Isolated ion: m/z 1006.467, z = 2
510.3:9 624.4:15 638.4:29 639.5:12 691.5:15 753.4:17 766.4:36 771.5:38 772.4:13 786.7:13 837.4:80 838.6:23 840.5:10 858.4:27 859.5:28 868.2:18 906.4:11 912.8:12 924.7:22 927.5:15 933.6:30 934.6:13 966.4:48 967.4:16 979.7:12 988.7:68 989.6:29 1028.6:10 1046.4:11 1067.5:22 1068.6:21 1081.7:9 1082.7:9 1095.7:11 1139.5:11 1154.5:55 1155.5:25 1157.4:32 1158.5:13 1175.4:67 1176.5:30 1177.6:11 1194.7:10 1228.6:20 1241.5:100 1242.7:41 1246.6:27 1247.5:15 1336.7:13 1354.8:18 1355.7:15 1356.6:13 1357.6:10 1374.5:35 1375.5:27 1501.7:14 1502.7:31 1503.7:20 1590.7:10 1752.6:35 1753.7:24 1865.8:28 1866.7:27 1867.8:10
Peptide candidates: {"FESFFLSSTEAQQSYLQ": "firm, 99%"}
Modifications: none | Formula: C92H130N20O31 | Monoisotopic mass: 2010.9211 Da | Explained intensity: 73% | Backbone bonds with an ion: 12 of 16 | Termini: one end was not made by the enzyme | Order not fixed by the main ion series: F1-F4, S14-Y15
Interpreted peaks: y4 510.3 | y5 638.4 | y5 M+1 639.5 | b6-H2O 753.4 | y6 766.4 | b6 771.5 | b6 M+1 772.4 | y7 837.4 | y7 M+1 838.6 | b7-H2O 840.5 | b7 858.4 | b8-H2O 927.5 | y8 966.4 | y8 M+1 967.4 | b9-H2O 1028.6 | b9 1046.4 | y9 1067.5 | y10 1154.5 | y10 M+1 1155.5 | b10-H2O 1157.4 | b10-H2O M+1 1158.5 | b10 1175.4 | b10 M+1 1176.5 | b11-H2O 1228.6 | y11 1241.5 | y11 M+1 1242.7 | b11 1246.6 | b11 M+1 1247.5 | y12-H2O 1336.7 | y12 1354.8 | y12 M+1 1355.7 | b12 1374.5 | b12 M+1 1375.5 | y13 1501.7 | b13 1502.7 | b13 M+1 1503.7 | b15 1752.6 | b15 M+1 1753.7 | b16 1865.8 | b16 M+1 1866.7

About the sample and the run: Protein digestion was performed with trypsin. Instrument used: LTQ Orbitrap Velos. Fragmentation used: CID. Fragment masses are of low resolution, good to about 0.5 m/z.